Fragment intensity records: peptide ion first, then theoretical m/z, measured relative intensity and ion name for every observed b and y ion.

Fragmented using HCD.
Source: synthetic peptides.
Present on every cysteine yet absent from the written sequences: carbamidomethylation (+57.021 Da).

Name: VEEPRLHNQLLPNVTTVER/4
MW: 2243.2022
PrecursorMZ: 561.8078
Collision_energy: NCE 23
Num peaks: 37
175.119 30 y1
202.119 9 y3++
229.118 33 b2
252.642 107 y4++
303.166 251 y5++
304.162 105 y2
352.701 36 y6++
358.161 12 b3
368.525 9 b9+++
403.230 297 y3
406.219 36 b10+++
431.233 5 b7++
443.914 48 b11+++
458.248 132 y8++
476.265 60 b12+++
488.254 9 b8++
504.278 940 y4
514.279 117 b13+++
547.302 95 b14+++
552.283 62 b9++
580.985 210 b15+++
605.325 832 y5
608.825 213 b10++
629.690 6 y16+++
665.367 644 b11++
672.704 6 y17+++
692.383 8 y12++
704.394 74 y6
713.894 17 b12++
770.915 999 b13++
818.437 16 y7
820.449 339 b14++
861.458 8 b7
870.973 23 b15++
915.489 21 y8
1216.643 6 b10
1329.727 41 b11

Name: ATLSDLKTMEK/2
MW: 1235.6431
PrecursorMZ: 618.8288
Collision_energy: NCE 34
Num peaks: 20
147.113 492 y1
173.092 339 b2
276.155 89 y2
373.208 44 b4
375.215 49 y6++
407.196 74 y3
432.728 50 y7++
476.244 196 y8++
488.235 69 b5
508.244 325 y4
532.786 236 y9++
583.310 208 y10++
601.319 56 b6
636.339 238 y5
749.423 329 y6
830.462 75 b8
864.450 325 y7
951.482 999 y8
961.502 45 b9
1064.566 373 y9

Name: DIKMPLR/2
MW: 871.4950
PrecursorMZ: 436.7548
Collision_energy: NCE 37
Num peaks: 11
175.119 434 y1
229.118 20 b2
288.203 39 y2
322.699 83 y5++
357.213 4 b3
379.241 9 y6++
385.256 989 y3
488.254 31 b4
516.296 999 y4
644.391 863 y5
757.475 10 y6

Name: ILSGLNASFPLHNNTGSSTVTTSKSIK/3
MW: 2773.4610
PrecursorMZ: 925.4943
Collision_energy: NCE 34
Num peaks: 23
147.113 238 y1
227.175 770 b2
314.207 154 b3
347.229 383 y3
371.229 389 b4
475.324 224 y4
484.313 122 b5
562.356 271 y5
663.404 308 y6
764.451 554 y7
831.426 524 y16++
863.520 185 y8
936.495 999 y18++
1010.029 401 y19++
1051.599 132 y10
1053.545 372 y20++
1089.063 336 y21++
1146.085 404 y22++
1195.653 364 y12
1274.654 762 y25++
1296.701 195 y13
1410.743 176 y14
1524.786 366 y15

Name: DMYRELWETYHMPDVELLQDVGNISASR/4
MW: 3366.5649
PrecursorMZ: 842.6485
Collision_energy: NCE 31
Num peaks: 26
175.119 127 y1
333.188 82 y3
420.220 275 y4
533.304 117 y5
647.347 141 y6
704.369 914 y7
762.832 245 b11++
803.437 321 y8
808.366 47 b6
828.353 165 b12++
918.464 435 y9
922.465 35 y17++
934.393 301 b14++
983.927 210 b15++
1012.469 38 b25+++
1046.522 288 y10
1048.448 999 b16++
1104.990 436 b17++
1123.488 52 b8
1159.607 64 y11
1161.532 149 b18++
1225.561 44 b19++
1283.075 47 b20++
1387.599 76 b10
1524.658 72 b11
1655.698 134 b12

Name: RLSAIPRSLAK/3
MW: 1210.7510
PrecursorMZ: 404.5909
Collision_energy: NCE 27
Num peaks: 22
147.113 169 y1
218.150 29 y2
270.192 3 b2
271.176 2 b5++
331.234 8 y3
336.214 46 y6++
357.224 11 b3
392.756 4 y7++
397.753 30 b7++
418.266 10 y4
428.262 309 b4
441.269 58 b8++
471.790 9 y9++
497.811 259 b9++
528.332 17 y10++
533.330 999 b10++
541.346 65 b5
574.367 6 y5
671.420 171 y6
784.504 5 y7
855.541 4 y8
942.573 10 y9

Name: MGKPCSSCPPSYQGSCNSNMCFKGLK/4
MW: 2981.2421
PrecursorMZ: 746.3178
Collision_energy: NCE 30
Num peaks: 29
147.113 176 y1
260.197 25 y2
317.164 28 b3
317.218 256 y3
376.710 20 y6++
445.313 92 y4
454.675 91 b8++
503.201 23 b9++
592.382 85 y5
595.244 28 b11++
659.959 119 y17+++
661.280 76 b6
676.775 32 b12++
679.804 59 y11++
692.310 999 y18+++
723.320 65 y12++
748.312 144 b7
751.831 326 y13++
752.412 103 y6
815.860 129 y14++
897.392 273 y15++
908.342 699 b8
908.358 699 b24+++
940.908 243 y16++
989.434 650 y17++
997.496 145 y8
1037.961 813 y18++
1084.528 41 y9
1502.655 82 y13